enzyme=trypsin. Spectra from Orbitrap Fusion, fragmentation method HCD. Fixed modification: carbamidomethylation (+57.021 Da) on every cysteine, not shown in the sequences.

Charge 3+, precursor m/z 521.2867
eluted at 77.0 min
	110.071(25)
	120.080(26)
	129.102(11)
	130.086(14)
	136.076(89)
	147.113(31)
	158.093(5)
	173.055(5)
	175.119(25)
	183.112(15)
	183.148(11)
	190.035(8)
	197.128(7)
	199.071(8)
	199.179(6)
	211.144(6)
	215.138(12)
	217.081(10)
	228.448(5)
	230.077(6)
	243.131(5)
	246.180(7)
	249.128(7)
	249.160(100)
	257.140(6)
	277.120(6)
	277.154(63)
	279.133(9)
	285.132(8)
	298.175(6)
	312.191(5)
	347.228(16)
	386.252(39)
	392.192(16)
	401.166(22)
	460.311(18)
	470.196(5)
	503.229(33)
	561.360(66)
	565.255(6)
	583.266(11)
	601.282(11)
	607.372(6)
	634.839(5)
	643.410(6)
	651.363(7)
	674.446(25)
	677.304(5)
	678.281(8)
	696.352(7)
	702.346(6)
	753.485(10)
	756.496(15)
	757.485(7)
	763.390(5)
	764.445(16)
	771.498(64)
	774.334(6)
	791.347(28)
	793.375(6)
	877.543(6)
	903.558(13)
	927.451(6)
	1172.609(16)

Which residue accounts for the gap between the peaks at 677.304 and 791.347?
That is a gap of 114.043, so it matches asparagine (N) (residue mass 114.043).

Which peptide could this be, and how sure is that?
IYIGDDNPLTLTVK - 99%

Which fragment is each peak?
129.102: y1-18
130.086: y1-17
136.076: imm(Y)
147.113: y1
173.055: internal GD
183.148: internal PL-28
197.128: internal LT-18
211.144: internal PL
215.138: internal LT
230.077: internal DN
246.180: y2
249.160: a2
277.154: b2
312.191: internal PLT
347.228: y3
386.252: y7^2
401.166: internal IGDD
460.311: y4
561.360: y5
634.839: y12-17^2
674.446: y6
677.304: b6
753.485: y7-18
771.498: y7
774.334: b7-17
791.347: b7
1172.609: y11

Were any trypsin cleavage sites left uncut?
Count: 0.

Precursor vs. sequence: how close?
Referenced to the computed m/z of 521.2873, the error is -1.1 ppm.